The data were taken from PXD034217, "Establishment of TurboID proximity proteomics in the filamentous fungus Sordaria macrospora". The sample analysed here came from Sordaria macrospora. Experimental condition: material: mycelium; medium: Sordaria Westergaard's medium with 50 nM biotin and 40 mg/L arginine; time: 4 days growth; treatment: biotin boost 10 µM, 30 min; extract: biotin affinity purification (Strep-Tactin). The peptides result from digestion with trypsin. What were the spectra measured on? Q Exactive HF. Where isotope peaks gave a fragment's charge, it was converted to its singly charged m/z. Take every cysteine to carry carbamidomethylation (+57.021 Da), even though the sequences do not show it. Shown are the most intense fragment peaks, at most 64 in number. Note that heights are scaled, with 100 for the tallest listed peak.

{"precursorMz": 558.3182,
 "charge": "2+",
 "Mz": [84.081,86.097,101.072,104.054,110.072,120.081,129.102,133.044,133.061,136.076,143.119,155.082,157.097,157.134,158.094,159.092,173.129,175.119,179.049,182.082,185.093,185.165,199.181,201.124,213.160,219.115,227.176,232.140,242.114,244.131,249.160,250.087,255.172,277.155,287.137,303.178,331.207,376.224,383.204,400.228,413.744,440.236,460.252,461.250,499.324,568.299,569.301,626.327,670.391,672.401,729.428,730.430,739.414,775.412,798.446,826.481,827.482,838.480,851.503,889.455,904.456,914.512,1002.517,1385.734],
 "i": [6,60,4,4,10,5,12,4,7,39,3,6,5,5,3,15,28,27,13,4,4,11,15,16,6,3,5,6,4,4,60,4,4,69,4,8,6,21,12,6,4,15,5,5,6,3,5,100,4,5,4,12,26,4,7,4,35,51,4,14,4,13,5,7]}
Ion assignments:
175.119,y1
775.412,y6
889.455,y7
227.176,b2
158.094,y1-NH3
199.181,a2
86.097,Imm-L/I
133.044,Imm-C(cam)
Rank 1: ILNCEVLVR
Estimated probability: 0.90
Molecular formula: C48H86N14O14S
Precursor error: +4.5 ppm
Explained intensity: 15%
Backbone bonds with an ion: 3 of 8
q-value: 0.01
Source protein: GTP-binding protein 1 (SMACR_07557, A0A8S8ZZU3)
Position in protein: 210-218
Neutral mass: 1114.622 Da